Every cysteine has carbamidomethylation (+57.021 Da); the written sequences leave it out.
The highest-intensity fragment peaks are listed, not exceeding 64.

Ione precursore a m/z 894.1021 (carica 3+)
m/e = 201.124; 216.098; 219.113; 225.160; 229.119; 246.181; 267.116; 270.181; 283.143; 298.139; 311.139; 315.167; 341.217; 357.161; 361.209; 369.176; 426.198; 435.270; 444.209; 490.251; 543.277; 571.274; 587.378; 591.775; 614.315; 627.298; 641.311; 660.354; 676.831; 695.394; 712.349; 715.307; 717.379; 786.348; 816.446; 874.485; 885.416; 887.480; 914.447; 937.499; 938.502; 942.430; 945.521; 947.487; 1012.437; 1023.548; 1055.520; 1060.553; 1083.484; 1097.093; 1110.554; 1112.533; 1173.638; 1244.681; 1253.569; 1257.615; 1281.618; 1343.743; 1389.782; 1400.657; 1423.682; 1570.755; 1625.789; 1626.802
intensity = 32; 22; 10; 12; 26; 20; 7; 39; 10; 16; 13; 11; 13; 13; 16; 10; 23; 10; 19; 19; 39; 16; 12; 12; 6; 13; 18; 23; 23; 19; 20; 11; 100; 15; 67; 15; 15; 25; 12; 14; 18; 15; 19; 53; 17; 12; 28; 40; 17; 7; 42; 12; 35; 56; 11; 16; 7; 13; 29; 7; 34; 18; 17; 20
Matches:
- AVVAGEYDHLPEAAFYMVGGIEDVK [99%]
Elemental formula: C122H182N28O38S
Monoisotopic mass: 2679.2891 Da
Precursor mass error: -1.7 ppm
Bonds covered: 15 of 24
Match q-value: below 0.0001
Observed mass: 2679.284 Da
Stretches of unproven order: A1-V3, G5-H9, P11-E12, G20-I21, V24-K25
Peak identities:
- 219.113: int AF
- 246.181: y2
- 270.181: b3
- 283.143: int FY-CO
- 298.139: int PEA
- 311.139: int FY
- 341.217: b4
- 361.209: y3
- 369.176: int PEAA
- 490.251: y4
- 641.311: b12²⁺
- 660.354: y6
- 676.831: b13²⁺
- 712.349: b14²⁺
- 717.379: y7
- 816.446: y8
- 942.430: b9
- 947.487: y9
- 1055.520: b10
- 1110.554: y10
- 1257.615: y11
- 1281.618: b12
- 1423.682: b14
- 1570.755: b15
- 1625.789: y15
- 1626.802: y15 M+1

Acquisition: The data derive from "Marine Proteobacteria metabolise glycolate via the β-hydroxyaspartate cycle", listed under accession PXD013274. The sample was prepared from Paracoccus denitrificans PD1222. The study asks how marine Proteobacteria assimilate glyoxylate derived from glycolate, and proposes the β-hydroxyaspartate cycle. The proteome of Paracoccus denitrificans grown on glycolate was compared with growth on succinate, with four replicate cultures per carbon source. Sample details: strain: PD1222; material: cells; time: mid-exponential phase; extract: SDS lysate, tryptic peptides (SP3). The protein sample was treated with trypsin for digestion. Source instrument: Q Exactive.